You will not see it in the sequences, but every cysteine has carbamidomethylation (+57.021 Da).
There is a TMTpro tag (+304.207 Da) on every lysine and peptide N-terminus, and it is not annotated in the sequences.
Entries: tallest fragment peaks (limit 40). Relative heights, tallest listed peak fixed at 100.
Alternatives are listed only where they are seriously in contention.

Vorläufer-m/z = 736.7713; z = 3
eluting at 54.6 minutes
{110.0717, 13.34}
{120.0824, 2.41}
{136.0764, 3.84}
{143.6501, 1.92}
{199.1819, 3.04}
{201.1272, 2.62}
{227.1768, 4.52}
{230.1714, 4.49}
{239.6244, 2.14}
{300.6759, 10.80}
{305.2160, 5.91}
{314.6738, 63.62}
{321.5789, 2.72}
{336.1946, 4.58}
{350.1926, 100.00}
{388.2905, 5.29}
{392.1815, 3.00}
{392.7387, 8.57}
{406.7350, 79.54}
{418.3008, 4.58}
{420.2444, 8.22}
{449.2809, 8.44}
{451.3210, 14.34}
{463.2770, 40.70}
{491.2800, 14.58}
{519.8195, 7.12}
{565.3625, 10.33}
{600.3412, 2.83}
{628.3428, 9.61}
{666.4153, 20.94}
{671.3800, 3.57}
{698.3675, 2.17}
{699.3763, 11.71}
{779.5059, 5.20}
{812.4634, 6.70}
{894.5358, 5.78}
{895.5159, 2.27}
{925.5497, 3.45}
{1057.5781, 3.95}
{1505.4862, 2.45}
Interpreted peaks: y1 = 451.3210, y2 = 565.3625, y3 = 666.4153, y4 = 779.5059, y5 = 894.5358, y6 = 1057.5781, b1 = 420.2444, b2 = 491.2800, b3 = 628.3428, b3^2 = 314.6738, b4 = 699.3763, b4^2 = 350.1926, b5 = 812.4634, b5^2 = 406.7350, b6 = 925.5497, b6^2 = 463.2770, b7^2 = 519.8195, a3 = 600.3412, a4 = 671.3800, int(LL-CO) = 199.1819, int(LL) = 227.1768, int(LYD) = 392.1815, imm H = 110.0717, imm Y = 136.0764, cleaved tag = 305.2160
Ranking:
#1 DAHALLLLYDITNK, secure
Modifications: only the fixed ones
Chemical formula: C89[13C]14H168N20[15N]4O28
Monoisotopic mass: 2207.2811 Da
Matched intensity: 87%
Bond coverage: 13 of 13
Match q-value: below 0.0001
Organism: Mus musculus
Stretches of unproven order: none

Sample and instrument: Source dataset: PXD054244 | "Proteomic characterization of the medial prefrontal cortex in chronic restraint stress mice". The sample derives from Mus musculus. Sample conditions: material: medial prefrontal cortex. Cleavage enzyme: trypsin. Measurements were performed with Orbitrap Fusion Lumos as the instrument.